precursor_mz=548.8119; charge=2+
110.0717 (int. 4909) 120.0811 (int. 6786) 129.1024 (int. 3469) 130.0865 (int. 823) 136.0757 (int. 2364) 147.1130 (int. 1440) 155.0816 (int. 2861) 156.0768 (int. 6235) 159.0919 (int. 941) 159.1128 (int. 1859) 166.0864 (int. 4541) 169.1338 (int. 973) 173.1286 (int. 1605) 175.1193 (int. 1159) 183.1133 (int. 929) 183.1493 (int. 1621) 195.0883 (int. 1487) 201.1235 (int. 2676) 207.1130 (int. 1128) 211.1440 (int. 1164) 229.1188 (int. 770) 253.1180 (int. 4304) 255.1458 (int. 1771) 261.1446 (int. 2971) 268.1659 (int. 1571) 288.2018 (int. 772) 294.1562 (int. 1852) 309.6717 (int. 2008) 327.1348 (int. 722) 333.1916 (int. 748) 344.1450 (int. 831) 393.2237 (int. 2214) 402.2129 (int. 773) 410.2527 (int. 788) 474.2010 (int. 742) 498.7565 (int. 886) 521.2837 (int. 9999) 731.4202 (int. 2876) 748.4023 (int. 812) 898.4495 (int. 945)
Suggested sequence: HGVVQPLLSF (prob. 0.99)
Modified residues: none
Theoretical neutral mass: 1095.6077 Da
Precursor error: +1.4 ppm
Matched intensity: 59%
Species: Drosophila melanogaster
Neutral mass: 1095.609 Da
Peptide ends: one end was not made by the enzyme
Order not shown by the fragments: H1-G2
Fragment ions: 166.0864 = y1, 253.1180 = y2, 195.0883 = b2, 294.1562 = b3, 393.2237 = b4, 521.2837 = b5, 261.1446 = b5 2+, 309.6717 = b6 2+, 731.4202 = b7, 173.1286 = internal LS-CO, 183.1133 = internal LS-H2O, 183.1493 = internal PL-CO, 201.1235 = internal LS, 211.1440 = internal PL, 110.0717 = immonium H, 120.0811 = immonium F

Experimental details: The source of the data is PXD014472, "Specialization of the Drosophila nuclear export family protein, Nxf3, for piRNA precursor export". The sample was obtained from Drosophila melanogaster. Conditions of this sample: strain: w1118; material: ovary; genotype: wild type (control); time: 3-5 days old; treatment: Nxf3 immunoprecipitation; extract: anti-Nxf3 immunoprecipitate, on-bead trypsin digest. Cleavage enzyme: trypsin. The instrument was Q Exactive HF, and the fragmentation method was HCD.